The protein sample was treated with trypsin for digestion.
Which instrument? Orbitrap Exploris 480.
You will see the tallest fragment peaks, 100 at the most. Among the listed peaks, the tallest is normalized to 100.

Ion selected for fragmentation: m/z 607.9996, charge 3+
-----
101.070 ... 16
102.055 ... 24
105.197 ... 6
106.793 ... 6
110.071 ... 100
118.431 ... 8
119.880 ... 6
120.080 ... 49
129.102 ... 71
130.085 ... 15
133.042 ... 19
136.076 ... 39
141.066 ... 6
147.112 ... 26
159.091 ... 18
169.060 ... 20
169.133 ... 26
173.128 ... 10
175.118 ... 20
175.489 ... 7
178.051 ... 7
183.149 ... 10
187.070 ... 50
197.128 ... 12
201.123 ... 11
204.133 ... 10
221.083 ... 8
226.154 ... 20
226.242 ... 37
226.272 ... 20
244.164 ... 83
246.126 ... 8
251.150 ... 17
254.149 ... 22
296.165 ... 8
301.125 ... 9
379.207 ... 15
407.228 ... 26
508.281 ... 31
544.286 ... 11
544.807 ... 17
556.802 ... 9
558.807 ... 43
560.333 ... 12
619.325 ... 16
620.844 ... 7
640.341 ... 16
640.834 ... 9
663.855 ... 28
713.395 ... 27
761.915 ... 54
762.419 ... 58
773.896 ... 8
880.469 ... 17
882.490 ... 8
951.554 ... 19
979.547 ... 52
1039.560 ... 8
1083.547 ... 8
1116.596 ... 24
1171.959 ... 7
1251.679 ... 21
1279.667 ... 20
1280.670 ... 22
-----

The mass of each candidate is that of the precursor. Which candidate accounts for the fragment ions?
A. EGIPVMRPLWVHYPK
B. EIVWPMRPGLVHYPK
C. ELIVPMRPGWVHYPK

Answer A: EGIPVMRPLWVHYPK. b and y ions matched to peaks: 10 for A, 4 for B and 4 for C.

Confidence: near certain
Ion assignments: 147.11 is y1 | 244.16 is y2 | 407.23 is y3 | 544.29 is y4 | 1039.56 is y8 | 663.86 is y10(2+) | 713.40 is y11(2+) | 761.92 is y12(2+) | 508.28 is y12(3+) | 187.07 is b2 | 880.47 is b8 | 129.10 is y1-H2O | 130.09 is y1-NH3 | 226.15 is y2-H2O | 169.06 is b2-H2O | 102.06 is a1 | 110.07 is imm. H | 136.08 is imm. Y | 159.09 is imm. W | 762.42 is y12(2+) 13C